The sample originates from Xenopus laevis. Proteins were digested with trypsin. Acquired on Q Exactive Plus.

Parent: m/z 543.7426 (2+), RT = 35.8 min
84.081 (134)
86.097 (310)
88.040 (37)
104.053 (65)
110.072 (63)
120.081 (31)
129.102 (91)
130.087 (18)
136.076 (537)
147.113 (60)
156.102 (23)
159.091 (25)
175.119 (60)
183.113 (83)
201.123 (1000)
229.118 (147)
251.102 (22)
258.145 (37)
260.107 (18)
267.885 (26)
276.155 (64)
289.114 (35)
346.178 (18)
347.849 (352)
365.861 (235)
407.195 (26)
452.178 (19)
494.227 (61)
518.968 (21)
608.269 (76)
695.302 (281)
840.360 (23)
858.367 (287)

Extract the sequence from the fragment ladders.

In neutral form, the 2+ precursor at m/z 543.7426 has a mass of 1085.471 Da.

Starting from water plus a proton (19.018), the y series reads from the C-terminus:
y1 147.113: +128.095 = K
y2 276.155: +129.042 = E
y3 407.195: +131.040 = M
y4 494.227: +87.032 = S
y5 608.269: +114.042 = N
y6 695.302: +87.033 = S
y7 858.367: +163.065 = Y
From the last y ion to the whole peptide (MH+): 228.11 = possibly D + L/I, or E + V, or M + P

What the steps support is [gap 228.11]YSNSMEK; they leave the rest open.

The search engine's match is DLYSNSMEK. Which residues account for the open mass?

The gap of 228.11 is DL, calculated 228.111.
Peptide mass: 1085.470 Da (calculated).

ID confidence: very high, 99%
Fragment assignments:
84.081 Imm-K-NH3
86.097 Imm-L/I
88.040 a1
104.053 Imm-M
129.102 y1-H2O
130.087 y1-NH3
136.076 Imm-Y
147.113 y1
201.123 a2
229.118 b2
251.102 int YS
258.145 y2-H2O
276.155 y2
289.114 int SNS
407.195 y3
452.178 int YSNS
494.227 y4
608.269 y5
695.302 y6
840.360 y7-H2O
858.367 y7